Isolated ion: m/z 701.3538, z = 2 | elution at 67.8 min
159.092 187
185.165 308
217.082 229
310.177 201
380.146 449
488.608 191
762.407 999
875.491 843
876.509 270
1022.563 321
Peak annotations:
762.407  y7
875.491  y8
1022.563  y9
217.082  b2
380.146  b3
What it could be:
- TDYFLSSGDKIR	0.90
Elemental formula: C62H96N16O21
Precursor error: -0.4 ppm
Intensity explained: 71%
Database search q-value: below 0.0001
Species: Mus musculus

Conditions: The sample under study is from Mus musculus. Enzymatic digestion was performed using trypsin. The instrument was Orbitrap Exploris 480, and the fragmentation method was HCD.